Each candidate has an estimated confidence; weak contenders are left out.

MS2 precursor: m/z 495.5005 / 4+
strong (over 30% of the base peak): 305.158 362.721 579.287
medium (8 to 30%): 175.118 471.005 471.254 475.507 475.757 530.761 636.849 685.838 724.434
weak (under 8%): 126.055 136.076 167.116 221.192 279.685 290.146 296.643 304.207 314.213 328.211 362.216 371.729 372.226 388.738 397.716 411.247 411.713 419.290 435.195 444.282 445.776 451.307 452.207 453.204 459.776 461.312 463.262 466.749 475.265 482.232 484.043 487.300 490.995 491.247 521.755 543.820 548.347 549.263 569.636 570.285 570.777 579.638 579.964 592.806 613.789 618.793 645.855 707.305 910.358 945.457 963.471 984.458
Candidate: [iTRAQ8plex]-RPPS[Phospho]PPPAADYRDR, very high, 99%
Formula: C76[13C]7H132N26[15N]O27P | Mass error: +0.0 ppm | Share of listed intensity explained: 78% | Protein: RRM domain-containing protein (PHATRDRAFT_47737, B7G4Q6) | Measured neutral mass: 1977.973 Da | Order taken from the database: P7-A8, A9-D10, Y11-R12
Marked peaks: imm(Y) at 136.08; y1 at 175.12; b2 2+ at 279.69; y2 at 290.15; y4-NH3 2+ at 296.64; y4 2+ at 305.16; b3 2+ at 328.21; b4-H3PO4 2+ at 362.72; b5-H3PO4 2+ at 411.25; b4 2+ at 411.71; int(DYR) at 435.20; b6-H3PO4 2+ at 459.78; b1 at 461.31; precursor-H3PO4 4+ at 471.01; precursor-H3PO4 4+ M+1 at 471.25; y8 2+ at 482.23; precursor-H2O 4+ at 491.00; precursor-NH3 4+ at 491.25; y9-H2O 2+ at 521.76; y9 2+ at 530.76; b8-H3PO4 2+ at 543.82; int(PPPAAD) at 549.26; y10-H2O 2+ at 570.29; y10-NH3 2+ at 570.78; y10 2+ at 579.29; b8 2+ at 592.81; y11-H3PO4 2+ at 613.79; b10-H3PO4 2+ at 636.85; b10 2+ at 685.84; y5-NH3 at 707.31; b4-H3PO4 at 724.43; y8-H2O at 945.46; y8 at 963.47

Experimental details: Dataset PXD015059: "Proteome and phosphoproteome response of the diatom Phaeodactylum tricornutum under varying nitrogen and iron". This one is from Phaeodactylum tricornutum. Sample details: material: cells. The proteins were cleaved with trypsin. Instrument of acquisition: LTQ Orbitrap Velos.